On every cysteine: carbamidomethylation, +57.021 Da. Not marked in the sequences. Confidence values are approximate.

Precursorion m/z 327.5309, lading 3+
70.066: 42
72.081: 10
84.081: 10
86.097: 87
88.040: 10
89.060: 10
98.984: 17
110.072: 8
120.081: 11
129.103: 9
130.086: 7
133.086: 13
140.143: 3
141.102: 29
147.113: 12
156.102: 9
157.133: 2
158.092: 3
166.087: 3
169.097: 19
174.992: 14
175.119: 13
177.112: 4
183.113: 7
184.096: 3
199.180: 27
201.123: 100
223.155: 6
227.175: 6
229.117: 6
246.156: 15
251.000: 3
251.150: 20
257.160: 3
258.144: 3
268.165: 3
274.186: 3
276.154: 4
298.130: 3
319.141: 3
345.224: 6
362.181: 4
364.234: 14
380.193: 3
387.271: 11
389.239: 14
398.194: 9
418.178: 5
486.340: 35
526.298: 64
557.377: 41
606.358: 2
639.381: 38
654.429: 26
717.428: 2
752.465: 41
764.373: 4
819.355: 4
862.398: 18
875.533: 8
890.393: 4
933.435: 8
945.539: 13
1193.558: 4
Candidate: DILLHLEK
Confidence: 0.99
Alternatives: none
Molecular formula: C45H77N11O13
Monoisotopic mass: 979.5702 Da
Error: +0.7 ppm
Explained intensity: 53%
Neutral mass: 979.571 Da
Fragment assignments: 147.11 = y_1+ | 276.15 = y_2+ | 389.24 = y_3+ | 526.30 = y_4+ | 639.38 = y_5+ | 752.47 = y_6+ | 229.12 = b_2+ | 129.10 = y_1-H2O+ | 130.09 = y_1-NH3+ | 258.14 = y_2-H2O+ | 88.04 = a_1+ | 201.12 = a_2+ | 199.18 = int(IL-CO) | 223.16 = int(LH-CO) | 227.18 = int(IL) | 251.15 = int(LH) | 362.18 = int(HLE-H2O) | 364.23 = int(LLH) | 380.19 = int(HLE) | 84.08 = imm. K-NH3 | 86.10 = imm. L/I | 110.07 = imm. H

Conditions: Material from Arabidopsis thaliana was analysed. The sample: strain: Col-0; material: root; treatment: biotin 150 µM, 1 h; extract: streptavidin pull-down of biotinylated proteins. Digest: trypsin. MS instrument: Q Exactive HF. Fragment peaks have been charge-reduced to 1+ wherever their charge could be determined.